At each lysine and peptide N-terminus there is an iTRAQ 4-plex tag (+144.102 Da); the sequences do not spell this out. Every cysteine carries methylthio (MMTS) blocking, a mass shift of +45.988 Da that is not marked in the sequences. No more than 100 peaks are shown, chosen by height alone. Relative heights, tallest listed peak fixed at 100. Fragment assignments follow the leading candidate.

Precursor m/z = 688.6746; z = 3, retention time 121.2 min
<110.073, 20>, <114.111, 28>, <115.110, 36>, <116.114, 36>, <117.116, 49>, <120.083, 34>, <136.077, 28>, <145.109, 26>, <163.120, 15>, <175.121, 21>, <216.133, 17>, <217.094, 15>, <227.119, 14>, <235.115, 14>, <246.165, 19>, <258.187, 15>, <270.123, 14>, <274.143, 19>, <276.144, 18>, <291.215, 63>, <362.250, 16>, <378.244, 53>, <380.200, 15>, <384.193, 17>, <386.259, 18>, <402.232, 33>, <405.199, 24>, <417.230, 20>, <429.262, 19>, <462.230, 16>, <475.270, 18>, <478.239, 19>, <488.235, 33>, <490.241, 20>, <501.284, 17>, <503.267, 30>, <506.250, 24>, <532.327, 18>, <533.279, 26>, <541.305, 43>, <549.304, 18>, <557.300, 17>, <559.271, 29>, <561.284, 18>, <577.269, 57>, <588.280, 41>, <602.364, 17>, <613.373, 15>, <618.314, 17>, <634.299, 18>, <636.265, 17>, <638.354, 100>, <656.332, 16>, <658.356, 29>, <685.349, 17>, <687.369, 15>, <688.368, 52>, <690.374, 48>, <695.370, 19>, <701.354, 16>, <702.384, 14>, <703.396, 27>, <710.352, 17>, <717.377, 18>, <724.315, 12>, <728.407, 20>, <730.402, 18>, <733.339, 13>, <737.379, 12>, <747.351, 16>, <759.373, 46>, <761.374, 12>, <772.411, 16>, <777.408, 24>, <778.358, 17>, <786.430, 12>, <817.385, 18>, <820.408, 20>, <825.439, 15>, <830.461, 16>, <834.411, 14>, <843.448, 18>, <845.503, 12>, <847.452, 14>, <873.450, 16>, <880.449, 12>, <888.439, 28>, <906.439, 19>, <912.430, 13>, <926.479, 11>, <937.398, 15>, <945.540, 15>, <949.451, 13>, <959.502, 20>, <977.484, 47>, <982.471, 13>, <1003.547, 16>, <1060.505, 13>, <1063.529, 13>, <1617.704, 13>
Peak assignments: y1 at 291.215, y2 at 362.250, b4 at 618.314, b5 at 717.377, b6 at 830.461, imm(Y) at 136.077, whole tag at 145.109, reporter at 114.111, reporter at 115.110, reporter at 116.114, reporter at 117.116
Potential peptides:
* MLDNVIDM[Oxidation]NYYAVAK 90%
Mods: oxidation on M8 | Monoisotopic mass: 2063.0311 Da | Precursor error: -14.1 ppm | Bonds covered: 5 of 14 | Neutral mass: 2063.002 Da

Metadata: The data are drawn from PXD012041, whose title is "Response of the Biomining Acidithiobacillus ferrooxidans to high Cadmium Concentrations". Source species: Acidithiobacillus ferrooxidans ATCC 53993. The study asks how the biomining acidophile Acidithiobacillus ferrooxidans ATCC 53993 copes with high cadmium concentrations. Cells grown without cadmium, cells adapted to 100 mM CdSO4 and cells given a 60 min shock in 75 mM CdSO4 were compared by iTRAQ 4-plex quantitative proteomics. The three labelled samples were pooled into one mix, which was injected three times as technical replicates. Sample details: strain: ATCC 53993; material: cells; itraq mix: control (114), adapted to 100 mM CdSO4 (115), 60 min shock in 75 mM CdSO4 (116). Proteins were proteolysed with trypsin. For these measurements the instrument was TripleTOF 5600.